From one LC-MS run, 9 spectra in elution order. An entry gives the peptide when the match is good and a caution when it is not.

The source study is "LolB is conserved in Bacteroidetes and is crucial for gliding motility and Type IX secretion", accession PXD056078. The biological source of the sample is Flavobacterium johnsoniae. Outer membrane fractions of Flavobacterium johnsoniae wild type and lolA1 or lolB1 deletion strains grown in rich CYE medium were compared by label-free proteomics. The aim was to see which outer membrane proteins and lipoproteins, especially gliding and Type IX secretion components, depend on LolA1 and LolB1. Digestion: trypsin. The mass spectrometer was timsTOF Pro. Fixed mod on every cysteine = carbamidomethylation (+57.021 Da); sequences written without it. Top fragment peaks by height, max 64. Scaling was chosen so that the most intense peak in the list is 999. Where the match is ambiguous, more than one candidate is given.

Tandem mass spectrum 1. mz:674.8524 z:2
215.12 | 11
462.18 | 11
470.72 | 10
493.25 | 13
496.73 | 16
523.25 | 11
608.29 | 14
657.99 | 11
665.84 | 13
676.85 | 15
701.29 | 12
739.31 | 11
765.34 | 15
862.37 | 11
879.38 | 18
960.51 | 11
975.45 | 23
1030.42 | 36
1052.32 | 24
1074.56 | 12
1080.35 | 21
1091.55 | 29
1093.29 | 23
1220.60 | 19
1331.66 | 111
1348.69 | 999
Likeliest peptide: KEMNNTVIGSAGK
Match probability: 0.90
Peak assignments: precursor-H2O++ 665.84, b6-NH3 701.29, y10 960.51, y11 1091.55, y12 1220.60, precursor 1348.69

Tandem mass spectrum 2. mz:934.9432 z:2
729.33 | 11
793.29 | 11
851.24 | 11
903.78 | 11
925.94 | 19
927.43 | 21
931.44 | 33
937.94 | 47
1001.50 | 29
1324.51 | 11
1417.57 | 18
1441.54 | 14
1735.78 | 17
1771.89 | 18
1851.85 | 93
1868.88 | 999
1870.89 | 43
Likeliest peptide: QNYALYDPDLSERER
Match probability: 0.60
Other possibilities: none of these (prob. 0.40)
Peak assignments: precursor-H2O++ 925.94, y8 1001.50, precursor 1868.88

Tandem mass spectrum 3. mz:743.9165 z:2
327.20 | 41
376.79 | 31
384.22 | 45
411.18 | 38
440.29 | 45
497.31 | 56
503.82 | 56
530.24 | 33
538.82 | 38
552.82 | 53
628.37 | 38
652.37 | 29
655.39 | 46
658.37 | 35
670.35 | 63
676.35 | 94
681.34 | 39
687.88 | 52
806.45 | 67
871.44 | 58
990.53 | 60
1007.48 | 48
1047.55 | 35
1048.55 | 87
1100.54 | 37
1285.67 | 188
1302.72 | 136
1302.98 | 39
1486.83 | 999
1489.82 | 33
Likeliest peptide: LAIAAGWKPETTTK
Match probability: 0.90
Peak assignments: int AIAA 327.20, b5 440.29, b6 497.31, int PETTT 530.24, y6 676.35, y8 990.53, y9 1047.55, y12-NH3 1285.67, precursor 1486.83

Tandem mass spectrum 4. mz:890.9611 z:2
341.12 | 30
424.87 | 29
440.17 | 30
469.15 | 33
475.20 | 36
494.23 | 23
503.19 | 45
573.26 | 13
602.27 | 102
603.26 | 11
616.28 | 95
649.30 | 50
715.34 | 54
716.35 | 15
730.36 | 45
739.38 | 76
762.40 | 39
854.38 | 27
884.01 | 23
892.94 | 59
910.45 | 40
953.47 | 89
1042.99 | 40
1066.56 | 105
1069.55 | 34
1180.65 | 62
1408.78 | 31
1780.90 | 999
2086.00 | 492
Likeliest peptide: VCNEVIIVDSFSKDR
Match probability: 0.90
Peak assignments: a4 475.20, b4 503.19, b5 602.27, b6 715.34, y6 739.38, b8-NH3 910.45, y8 953.47, y9 1066.56, precursor 1780.90

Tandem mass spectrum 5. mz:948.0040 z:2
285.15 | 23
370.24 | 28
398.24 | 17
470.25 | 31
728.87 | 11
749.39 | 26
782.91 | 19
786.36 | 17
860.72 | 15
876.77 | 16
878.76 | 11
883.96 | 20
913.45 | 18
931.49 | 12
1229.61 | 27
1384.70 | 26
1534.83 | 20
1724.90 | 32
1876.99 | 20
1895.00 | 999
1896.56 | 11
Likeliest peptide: GLNIIGVSLDKDAEHWK
Match probability: 0.90
Peak assignments: b3 285.15, b4 398.24, y3 470.25, y13++ 749.39, y7 913.45, y12 1384.70, y15 1724.90, precursor 1895.00

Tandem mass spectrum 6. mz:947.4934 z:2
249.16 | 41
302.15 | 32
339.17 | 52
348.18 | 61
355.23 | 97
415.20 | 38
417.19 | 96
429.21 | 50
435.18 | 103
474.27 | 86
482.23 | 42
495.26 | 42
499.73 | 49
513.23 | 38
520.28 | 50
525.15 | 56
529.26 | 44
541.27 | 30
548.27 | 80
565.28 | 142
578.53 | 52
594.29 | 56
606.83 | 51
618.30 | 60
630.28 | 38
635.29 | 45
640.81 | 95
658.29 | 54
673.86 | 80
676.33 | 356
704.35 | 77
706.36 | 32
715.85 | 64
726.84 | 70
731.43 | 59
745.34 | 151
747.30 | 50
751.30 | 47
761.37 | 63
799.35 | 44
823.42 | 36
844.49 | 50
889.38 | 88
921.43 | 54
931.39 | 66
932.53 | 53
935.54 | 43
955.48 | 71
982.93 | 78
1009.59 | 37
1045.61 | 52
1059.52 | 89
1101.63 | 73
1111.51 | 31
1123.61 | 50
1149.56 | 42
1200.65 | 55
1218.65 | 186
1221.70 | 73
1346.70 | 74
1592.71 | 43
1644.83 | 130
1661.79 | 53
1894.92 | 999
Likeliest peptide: FAESLQPDGSLYIANLR
Match probability: 0.60
Other possibilities: none of these (prob. 0.40)
Peak assignments: b4 435.18, b5 548.27, y12++ 673.86, b6 676.33, y8-NH3 932.53, y11-H2O 1200.65, y11 1218.65, y12 1346.70

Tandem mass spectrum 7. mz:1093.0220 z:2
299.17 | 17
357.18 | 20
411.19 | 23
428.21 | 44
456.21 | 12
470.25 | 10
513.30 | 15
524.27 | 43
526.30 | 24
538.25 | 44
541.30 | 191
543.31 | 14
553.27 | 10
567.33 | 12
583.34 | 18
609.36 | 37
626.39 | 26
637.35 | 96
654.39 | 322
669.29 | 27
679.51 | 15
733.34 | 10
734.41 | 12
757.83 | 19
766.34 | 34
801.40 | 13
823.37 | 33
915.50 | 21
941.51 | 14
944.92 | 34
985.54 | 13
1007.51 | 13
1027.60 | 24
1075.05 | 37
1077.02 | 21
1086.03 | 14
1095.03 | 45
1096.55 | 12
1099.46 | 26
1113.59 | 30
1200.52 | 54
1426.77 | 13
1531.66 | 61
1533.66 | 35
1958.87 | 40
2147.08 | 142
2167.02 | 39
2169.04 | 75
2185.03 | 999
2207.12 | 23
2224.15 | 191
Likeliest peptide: ILANELPYATNANMMFDEK
Match probability: 0.90
Peak assignments: int LAN 299.17, int NEL 357.18, int LANE 428.21, b5-NH3 524.27, y4 538.25, b5 541.30, a6 626.39, b6-NH3 637.35, b6 654.39, y5 669.29, b7-NH3 734.41, y13-NH3++ 757.83, y13++ 766.34, b9 985.54, y9 1099.46, y10 1200.52, y13 1531.66, y17 1958.87, precursor 2185.03

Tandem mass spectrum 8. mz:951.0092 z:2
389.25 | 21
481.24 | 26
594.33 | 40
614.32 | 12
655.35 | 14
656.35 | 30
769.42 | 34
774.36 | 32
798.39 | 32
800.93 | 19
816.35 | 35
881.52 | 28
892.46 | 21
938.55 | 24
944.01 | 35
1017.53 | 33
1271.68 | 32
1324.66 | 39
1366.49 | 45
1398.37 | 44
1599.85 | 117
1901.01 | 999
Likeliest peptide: TSISQLGEFGLIEHLTR
Match probability: 0.90
Peak assignments: y3 389.25, y5 655.35, b8-H2O 798.39, y7 881.52, y8 938.55, y11 1271.68, y14 1599.85, precursor 1901.01

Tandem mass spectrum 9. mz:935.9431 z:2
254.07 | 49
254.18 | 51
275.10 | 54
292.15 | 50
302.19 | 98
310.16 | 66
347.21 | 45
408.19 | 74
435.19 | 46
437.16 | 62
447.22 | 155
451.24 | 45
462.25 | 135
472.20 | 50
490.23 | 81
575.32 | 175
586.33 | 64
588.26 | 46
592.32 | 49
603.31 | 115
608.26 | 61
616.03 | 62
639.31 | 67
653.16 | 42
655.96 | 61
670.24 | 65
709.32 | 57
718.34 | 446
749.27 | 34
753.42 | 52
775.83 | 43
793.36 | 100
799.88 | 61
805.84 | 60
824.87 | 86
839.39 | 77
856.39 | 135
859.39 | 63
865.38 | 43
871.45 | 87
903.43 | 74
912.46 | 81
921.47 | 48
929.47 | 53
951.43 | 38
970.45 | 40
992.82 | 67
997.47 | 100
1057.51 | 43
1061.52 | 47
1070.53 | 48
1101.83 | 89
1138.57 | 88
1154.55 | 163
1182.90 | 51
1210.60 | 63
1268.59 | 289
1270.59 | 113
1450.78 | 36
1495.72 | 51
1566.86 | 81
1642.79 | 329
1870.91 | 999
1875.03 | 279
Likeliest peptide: LDFGGIDPSIFFDENGK
Match probability: 0.99
Peak assignments: y4 447.22, b5 490.23, a6 575.32, int PSIFF 592.32, b6 603.31, y6 709.32, b7 718.34, y7 856.39, y11 1268.59, y14 1495.72, y15 1642.79, precursor 1870.91